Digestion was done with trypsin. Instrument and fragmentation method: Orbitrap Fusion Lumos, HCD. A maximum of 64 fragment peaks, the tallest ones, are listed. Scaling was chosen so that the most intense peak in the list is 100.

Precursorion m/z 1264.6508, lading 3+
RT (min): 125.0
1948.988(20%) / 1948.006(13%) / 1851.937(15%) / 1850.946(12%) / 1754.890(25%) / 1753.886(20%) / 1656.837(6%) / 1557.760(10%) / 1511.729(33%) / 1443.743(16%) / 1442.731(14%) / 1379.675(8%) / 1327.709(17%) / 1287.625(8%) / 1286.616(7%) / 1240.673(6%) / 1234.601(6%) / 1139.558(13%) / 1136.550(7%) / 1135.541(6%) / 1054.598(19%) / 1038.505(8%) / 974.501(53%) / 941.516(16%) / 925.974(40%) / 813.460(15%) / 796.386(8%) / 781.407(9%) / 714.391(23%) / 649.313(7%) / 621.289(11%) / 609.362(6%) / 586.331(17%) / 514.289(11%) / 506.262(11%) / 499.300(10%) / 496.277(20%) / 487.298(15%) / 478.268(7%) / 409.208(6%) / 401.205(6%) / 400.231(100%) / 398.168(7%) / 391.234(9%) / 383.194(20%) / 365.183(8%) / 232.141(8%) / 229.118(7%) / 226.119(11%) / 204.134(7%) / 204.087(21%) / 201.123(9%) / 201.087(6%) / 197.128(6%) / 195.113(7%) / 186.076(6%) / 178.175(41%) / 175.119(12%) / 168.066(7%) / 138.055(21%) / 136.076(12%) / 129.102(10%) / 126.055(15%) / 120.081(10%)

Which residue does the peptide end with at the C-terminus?
Arginine (R).

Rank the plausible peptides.
EALSIIGDINTTTVSTPMPPPVDDSWLQVQSVPAGR
Match confidence: firm
Alternative assignments: none

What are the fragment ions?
{"y1": 175.119, "y2": 232.141, "y4": 400.231, "y5": 499.300, "y6": 586.331, "y7": 714.391, "y8": 813.460, "y9": 941.516, "y10": 1054.598, "y11": 1240.673, "y12": 1327.709, "y13": 1442.731, "y14": 1557.760, "y15": 1656.837, "y16": 1753.886, "y17": 1850.946, "y17^2": 925.974, "y18": 1948.006, "y18^2": 974.501, "b2": 201.087, "b4": 401.205, "b5": 514.289, "b4-H2O": 383.194, "b5-H2O": 496.277, "b6-H2O": 609.362, "b8-H2O": 781.407, "PP internal": 195.113, "PV internal": 197.128, "LS internal": 201.123, "PAG internal": 226.119, "DI internal": 229.118, "PPPV internal": 391.234, "PPVD internal": 409.208, "PPPVD internal": 506.262, "PPPVDD internal": 621.289, "y13 13C": 1443.743, "y16 13C": 1754.890, "y17 13C": 1851.937}